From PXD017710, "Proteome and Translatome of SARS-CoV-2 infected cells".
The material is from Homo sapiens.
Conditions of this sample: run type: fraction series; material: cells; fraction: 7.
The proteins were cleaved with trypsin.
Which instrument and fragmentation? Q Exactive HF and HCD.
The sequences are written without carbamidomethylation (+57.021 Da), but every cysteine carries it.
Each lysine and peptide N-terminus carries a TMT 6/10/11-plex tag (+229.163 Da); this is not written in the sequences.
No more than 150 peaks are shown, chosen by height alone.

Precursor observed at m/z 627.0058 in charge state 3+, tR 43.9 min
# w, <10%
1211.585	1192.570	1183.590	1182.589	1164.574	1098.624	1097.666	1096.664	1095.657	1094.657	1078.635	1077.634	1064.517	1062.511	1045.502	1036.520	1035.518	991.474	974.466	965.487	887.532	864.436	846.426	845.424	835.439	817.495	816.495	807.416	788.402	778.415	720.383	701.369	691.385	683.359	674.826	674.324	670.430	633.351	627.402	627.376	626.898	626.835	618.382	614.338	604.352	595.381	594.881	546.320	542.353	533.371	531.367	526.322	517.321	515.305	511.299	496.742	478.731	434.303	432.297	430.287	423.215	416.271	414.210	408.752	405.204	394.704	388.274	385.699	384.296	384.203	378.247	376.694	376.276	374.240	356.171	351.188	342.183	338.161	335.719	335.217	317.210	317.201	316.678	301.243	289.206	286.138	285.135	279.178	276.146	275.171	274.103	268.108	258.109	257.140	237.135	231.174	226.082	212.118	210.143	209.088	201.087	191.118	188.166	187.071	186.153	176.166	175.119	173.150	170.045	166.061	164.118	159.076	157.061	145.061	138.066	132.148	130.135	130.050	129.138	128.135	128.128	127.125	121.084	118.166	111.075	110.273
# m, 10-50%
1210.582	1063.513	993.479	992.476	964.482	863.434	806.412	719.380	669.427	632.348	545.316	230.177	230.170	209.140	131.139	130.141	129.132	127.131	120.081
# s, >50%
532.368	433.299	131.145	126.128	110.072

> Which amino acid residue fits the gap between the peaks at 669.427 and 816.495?
Spacing 147.068 -> phenylalanine (F), residue mass 147.068.

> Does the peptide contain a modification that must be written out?
No reportable modification.

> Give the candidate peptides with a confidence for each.
SVESSSGEAFHVGK
Assignment confidence: 99%
Next best: nothing close

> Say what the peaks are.
y1 = 376.276 | y2 = 433.299 | y3 = 532.368 | y4 = 669.427 | y4++ = 335.217 | y5 = 816.495 | y5++ = 408.752 | y6 = 887.532 | b1 = 317.201 | b2 = 416.271 | b3 = 545.316 | b4 = 632.348 | b5 = 719.380 | b6 = 806.412 | b7 = 863.434 | b8 = 992.476 | b9 = 1063.513 | b10 = 1210.582 | b11++ = 674.324 | b4-H2O = 614.338 | b5-H2O = 701.369 | b6-H2O = 788.402 | b7-H2O = 845.424 | b8-H2O = 974.466 | b9-H2O = 1045.502 | b10-H2O = 1192.570 | a1 = 289.206 | a2 = 388.274 | a3 = 517.321 | a4 = 604.352 | a5 = 691.385 | a6 = 778.415 | a7 = 835.439 | a8 = 964.482 | a9 = 1035.518 | a10 = 1182.589 | internal-SG = 145.061 | internal-GE-CO = 159.076 | internal-GE = 187.071 | internal-EA = 201.087 | internal-HV-CO = 209.140 | internal-HV = 237.135 | internal-FH-CO = 257.140 | internal-GEA = 258.109 | internal-SGE = 274.103 | internal-FH = 285.135 | internal-AFH = 356.171 | internal-FHV = 384.203 | H immonium = 110.072 | F immonium = 120.081 | cleaved tag = 230.170 | reporter = 126.128 | reporter = 127.125 | reporter = 127.131 | reporter = 128.128 | reporter = 128.135 | reporter = 129.132 | reporter = 129.138 | reporter = 130.135 | reporter = 130.141 | reporter = 131.139 | reporter = 131.145 | H immonium isotope = 111.075 | F immonium isotope = 121.084 | reporter isotope = 132.148 | internal-HV-CO isotope = 210.143 | cleaved tag isotope = 231.174 | internal-FH isotope = 286.138 | y4++ isotope = 335.719 | y2 isotope = 434.303 | y3 isotope = 533.371 | b3 isotope = 546.320 | b4 isotope = 633.351 | y4 isotope = 670.430 | b11++ isotope = 674.826 | b5 isotope = 720.383 | b6 isotope = 807.416 | y5 isotope = 817.495 | b7-H2O isotope = 846.426 | b7 isotope = 864.436 | a8 isotope = 965.487 | b8 isotope = 993.479 | a9 isotope = 1036.520 | b9 isotope = 1064.517 | a10 isotope = 1183.590 | b10 isotope = 1211.585

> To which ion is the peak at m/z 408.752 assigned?
m/z 408.752 is y5++: the last 5 residues (FHVGK), charge 2+.

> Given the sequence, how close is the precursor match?
From the calculated m/z, 627.0036, an error of +3.6 ppm follows.

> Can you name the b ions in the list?
b1, b2, b3, b4, b5, b6, b7, b8, b9, b10 and b11.

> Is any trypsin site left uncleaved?
No site was missed.